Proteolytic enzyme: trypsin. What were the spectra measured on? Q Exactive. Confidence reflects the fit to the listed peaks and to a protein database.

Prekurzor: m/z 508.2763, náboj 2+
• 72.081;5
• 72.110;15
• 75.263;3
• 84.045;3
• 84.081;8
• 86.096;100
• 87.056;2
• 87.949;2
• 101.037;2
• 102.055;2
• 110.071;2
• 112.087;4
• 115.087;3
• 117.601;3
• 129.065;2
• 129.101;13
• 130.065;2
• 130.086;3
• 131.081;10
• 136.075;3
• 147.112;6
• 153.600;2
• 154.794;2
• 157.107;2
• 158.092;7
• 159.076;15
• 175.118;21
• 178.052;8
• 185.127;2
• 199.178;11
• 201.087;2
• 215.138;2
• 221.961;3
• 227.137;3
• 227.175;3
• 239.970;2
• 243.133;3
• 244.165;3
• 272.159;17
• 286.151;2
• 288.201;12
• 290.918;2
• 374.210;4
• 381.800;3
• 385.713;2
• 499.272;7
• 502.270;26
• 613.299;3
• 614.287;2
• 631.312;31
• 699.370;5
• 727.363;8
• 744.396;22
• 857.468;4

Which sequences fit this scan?
* SAIIEGAAQR, 99%

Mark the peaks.
84.045 is immonium E-H2O, 86.096 is immonium L/I, 102.055 is immonium E, 112.087 is immonium R-NH3, 129.065 is GA internal, 131.081 is a2, 157.107 is y1-H2O, 158.092 is y1-NH3, 159.076 is b2, 175.118 is y1, 185.127 is AI internal, 199.178 is II-CO internal, 215.138 is IE-CO internal, 227.175 is II internal, 243.133 is IE internal, 244.165 is a3, 272.159 is b3, 286.151 is y2-NH3, 374.210 is y3, 499.272 is parent-H2O++, 502.270 is y5, 613.299 is y6-H2O, 614.287 is y6-NH3, 631.312 is y6, 727.363 is y7-NH3, 744.396 is y7

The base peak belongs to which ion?
The ion immonium L/I accounts for m/z 86.096: the immonium ion of leucine or isoleucine.

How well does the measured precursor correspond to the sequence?
We calculate m/z 508.2802, so the error is -7.6 ppm.

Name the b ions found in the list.
b2 and b3.

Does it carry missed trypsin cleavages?
There are none.